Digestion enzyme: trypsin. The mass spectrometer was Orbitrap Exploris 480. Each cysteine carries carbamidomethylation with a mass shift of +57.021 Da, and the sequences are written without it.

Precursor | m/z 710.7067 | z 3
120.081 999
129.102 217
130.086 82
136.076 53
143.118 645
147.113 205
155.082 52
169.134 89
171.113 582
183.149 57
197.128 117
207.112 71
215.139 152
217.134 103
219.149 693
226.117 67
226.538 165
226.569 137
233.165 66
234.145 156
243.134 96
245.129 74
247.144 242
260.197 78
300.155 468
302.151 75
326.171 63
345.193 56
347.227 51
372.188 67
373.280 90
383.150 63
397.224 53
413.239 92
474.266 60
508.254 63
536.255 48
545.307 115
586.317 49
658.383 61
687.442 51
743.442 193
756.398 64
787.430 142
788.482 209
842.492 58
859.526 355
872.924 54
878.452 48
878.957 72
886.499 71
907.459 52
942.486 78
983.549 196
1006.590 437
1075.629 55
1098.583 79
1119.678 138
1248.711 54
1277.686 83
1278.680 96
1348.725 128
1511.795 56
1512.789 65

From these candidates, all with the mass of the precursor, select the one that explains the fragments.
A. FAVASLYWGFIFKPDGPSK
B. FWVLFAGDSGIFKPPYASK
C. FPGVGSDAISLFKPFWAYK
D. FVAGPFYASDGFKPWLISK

D.

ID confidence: near certain, 99%
Assigned peaks: Imm-F at 120.081, y1-H2O at 129.102, y1-NH3 at 130.086, Imm-Y at 136.076, y1 at 147.113, a2 at 219.149, int AGP at 226.117, y2 at 234.145, b2 at 247.144, int GPF at 302.151, y3 at 347.227, int PWL at 397.224, y6 at 743.442, y13 2+ at 756.398, y15 2+ at 878.452, y15 2+ isotope at 878.957, y17 2+ at 942.486, y9 at 1075.629, y11 at 1277.686, y11 isotope at 1278.680, y12 at 1348.725, y13 at 1511.795, y13 isotope at 1512.789